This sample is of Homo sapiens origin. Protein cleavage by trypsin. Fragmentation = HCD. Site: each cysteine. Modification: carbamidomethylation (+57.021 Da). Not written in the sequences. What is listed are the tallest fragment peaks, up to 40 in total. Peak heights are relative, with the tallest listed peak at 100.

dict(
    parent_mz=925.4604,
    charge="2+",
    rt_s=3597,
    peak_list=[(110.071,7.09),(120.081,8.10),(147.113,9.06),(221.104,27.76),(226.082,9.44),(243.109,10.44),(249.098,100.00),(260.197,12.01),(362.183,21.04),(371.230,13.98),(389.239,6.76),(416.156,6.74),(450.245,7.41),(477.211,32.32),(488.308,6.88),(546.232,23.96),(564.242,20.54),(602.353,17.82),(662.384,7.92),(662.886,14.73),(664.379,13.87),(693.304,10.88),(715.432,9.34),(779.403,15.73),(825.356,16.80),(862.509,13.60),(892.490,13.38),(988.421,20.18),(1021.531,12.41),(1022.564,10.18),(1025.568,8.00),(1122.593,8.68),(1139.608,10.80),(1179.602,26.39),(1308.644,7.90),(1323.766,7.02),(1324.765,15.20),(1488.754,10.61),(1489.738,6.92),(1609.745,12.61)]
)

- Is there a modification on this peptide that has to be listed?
  Modified: yes (cyclisation to pyroglutamate on the N-terminus).

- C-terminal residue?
  K = lysine.

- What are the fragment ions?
  y(1) +K 147.113, y(2) +I 260.197, y(3) +E 389.239, y(4) +V 488.308, y(5) +N 602.353, y(6) +I 715.432, y(7) +F 862.509, y(8) +Y 1025.568, y(9) +N 1139.608, y(12) +DSF 1488.754, b(2) +[Gln->pyro-Glu]-QH 249.098, b(3) +I 362.183, b(4) +D 477.211, b(5) +S 564.242, b(7) +FN 825.356, b(8) +Y 988.421, y(3)-H2O 371.230, y(9)-NH3 1122.593, b(5)-H2O 546.232, b(6)-H2O 693.304, a(2) 221.104, Imm-H 110.071, Imm-F 120.081

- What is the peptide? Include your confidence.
  [Gln->pyro-Glu]-QHIDSFNYFINVEIK - high, 99%
Probably co-isolated: NQGDEEGTEIDTLQFR, charge 2, m/z 926.42; its peaks: b(2) 243.109, y(3) 450.245, y(5) 664.379, y(6) 779.403, y(7) 892.490, y(8) 1021.531, y(10) 1179.602, y(11) 1308.644, y(14) 1609.745